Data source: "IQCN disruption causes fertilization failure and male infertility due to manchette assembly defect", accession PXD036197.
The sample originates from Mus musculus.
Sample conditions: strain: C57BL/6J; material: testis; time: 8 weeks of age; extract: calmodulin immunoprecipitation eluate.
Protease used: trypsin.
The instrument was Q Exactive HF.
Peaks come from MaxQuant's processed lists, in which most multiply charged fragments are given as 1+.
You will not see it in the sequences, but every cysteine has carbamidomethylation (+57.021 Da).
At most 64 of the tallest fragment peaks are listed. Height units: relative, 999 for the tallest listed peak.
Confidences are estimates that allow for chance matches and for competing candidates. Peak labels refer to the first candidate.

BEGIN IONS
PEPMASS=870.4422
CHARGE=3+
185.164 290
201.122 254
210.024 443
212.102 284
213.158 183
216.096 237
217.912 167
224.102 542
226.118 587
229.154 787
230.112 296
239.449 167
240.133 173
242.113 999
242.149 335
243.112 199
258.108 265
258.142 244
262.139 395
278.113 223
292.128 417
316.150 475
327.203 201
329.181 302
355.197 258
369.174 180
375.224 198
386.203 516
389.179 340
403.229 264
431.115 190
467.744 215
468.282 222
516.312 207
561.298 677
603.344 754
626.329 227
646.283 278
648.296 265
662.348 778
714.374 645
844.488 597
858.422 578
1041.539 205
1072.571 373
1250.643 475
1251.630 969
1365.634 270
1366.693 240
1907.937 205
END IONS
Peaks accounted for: 185.164 a2, 213.158 b2, 258.142 y2-NH3, 329.181 internal-LQS, 386.203 y3-NH3, 389.179 internal-YPQ, 403.229 y3, 468.282 b5-H2O, 516.312 y4, 603.344 y5, 646.283 internal-PQYQE, 714.374 y6-NH3, 844.488 y7, 858.422 b8
Best candidate: VLSSVQEDYPQYQEVLQSIQQK, probable, 90%
Formula: C115H181N29O40; Error: +1.0 ppm; Bonds covered: 6 of 21; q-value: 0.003; Source protein: Coiled-coil domain-containing protein 40 (Ccdc40, Q8BI79); Position in protein: 1160-1181; Organism: Mus musculus